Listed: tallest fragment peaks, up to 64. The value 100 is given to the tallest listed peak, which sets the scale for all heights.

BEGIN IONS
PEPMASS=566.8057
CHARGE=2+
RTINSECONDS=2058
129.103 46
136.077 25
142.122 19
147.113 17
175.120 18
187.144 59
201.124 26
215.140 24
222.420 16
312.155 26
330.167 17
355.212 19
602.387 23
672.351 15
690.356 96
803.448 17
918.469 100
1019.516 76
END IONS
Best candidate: ITDISFTAHK [0.99]
Molecular formula: C51H81N13O16
Calculated mass: 1131.5924 Da
Bonds covered: 6 of 9
From protein: RbsA-2, ribose ABC transporter, ATP-binding protein (rbsA-2, Q57BP4)
Protein positions: 269-278
Observed mass: 1131.597 Da
Residues the ladder does not order: S5-T7, A8-H9
Ions assigned: 918.469 -> y_8, 690.356 -> y_6, 1019.516 -> y_9, 187.144 -> a_2, 129.103 -> y_1-H2O, 201.124 -> internal-IS, 312.155 -> b_3-H2O, 215.140 -> b_2, 355.212 -> y_3, 147.113 -> y_1, 803.448 -> y_7, 330.167 -> b_3, 672.351 -> y_6-H2O

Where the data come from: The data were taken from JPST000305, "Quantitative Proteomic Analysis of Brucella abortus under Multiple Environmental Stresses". Organism of origin: Brucella abortus. Conditions of this sample: strain: 104-M; material: cells. The digestion used trypsin. MS/MS acquired on Q Exactive.